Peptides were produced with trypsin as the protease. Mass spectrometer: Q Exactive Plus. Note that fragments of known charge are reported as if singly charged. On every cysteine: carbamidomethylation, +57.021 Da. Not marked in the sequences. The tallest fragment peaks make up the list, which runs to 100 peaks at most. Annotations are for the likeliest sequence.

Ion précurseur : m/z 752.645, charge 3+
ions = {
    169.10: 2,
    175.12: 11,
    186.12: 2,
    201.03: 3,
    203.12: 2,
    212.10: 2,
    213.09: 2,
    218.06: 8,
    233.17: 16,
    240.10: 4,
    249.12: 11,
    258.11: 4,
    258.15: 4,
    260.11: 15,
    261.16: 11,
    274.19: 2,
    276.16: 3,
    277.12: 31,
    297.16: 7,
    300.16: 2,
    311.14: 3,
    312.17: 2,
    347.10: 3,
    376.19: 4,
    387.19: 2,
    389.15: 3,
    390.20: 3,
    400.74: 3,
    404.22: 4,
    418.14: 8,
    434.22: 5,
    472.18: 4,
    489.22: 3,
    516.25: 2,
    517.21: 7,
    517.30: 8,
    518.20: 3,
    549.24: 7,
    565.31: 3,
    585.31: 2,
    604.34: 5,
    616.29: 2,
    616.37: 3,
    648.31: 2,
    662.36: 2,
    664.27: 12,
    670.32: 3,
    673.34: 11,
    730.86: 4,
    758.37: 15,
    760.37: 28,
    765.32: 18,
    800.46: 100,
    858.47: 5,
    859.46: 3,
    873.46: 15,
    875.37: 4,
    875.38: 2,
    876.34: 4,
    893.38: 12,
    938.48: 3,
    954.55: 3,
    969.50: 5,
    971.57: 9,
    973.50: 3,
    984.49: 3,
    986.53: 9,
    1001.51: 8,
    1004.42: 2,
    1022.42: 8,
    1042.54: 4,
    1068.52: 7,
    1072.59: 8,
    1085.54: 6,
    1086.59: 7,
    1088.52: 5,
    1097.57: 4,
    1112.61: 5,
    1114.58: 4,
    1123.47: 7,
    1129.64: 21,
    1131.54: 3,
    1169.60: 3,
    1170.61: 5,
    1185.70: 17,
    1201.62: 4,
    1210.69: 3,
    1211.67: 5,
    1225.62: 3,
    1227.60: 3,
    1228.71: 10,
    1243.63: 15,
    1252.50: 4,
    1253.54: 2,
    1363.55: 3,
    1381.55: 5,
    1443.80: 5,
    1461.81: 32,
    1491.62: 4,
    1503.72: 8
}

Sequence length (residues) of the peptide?
Length: 19 residues.

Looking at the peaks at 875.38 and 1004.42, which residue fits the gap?
The difference is 129.04, which corresponds to glutamate (E), residue mass 129.04.

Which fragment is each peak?
y1 +R: 175.12
y2 +V: 274.19
y3 +C: 434.22
y4 +D: 549.24
y5 +D: 664.27
y6 +T: 765.32
y7 +Q: 893.38
y8 +E: 1022.42
y9 +T: 1123.47
y10 +E: 1252.50
y11 +E: 1381.55
b2 +GC: 218.06
b3 +E: 347.10
b4 +A: 418.14
b5 +V: 517.21
b8 +VMQ: 875.38
b9 +E: 1004.42
b12 +ETE: 1363.55
b13 +Q: 1491.62
y7-H2O: 875.37
y7-NH3: 876.34
a5: 489.22

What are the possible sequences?
GCEAVVMQEETEQTDDCVR [almost certain]

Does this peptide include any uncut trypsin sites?
It has none.

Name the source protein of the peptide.
Molybdopterin molybdenumtransferase (moeA, A0A7H8UME3), residues 107 to 125.

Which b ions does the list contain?
b2, b3, b4, b5, b8, b9, b12 and b13.

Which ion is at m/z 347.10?
m/z 347.10, ion b3, the first 3 residues (GCE), charge 1+.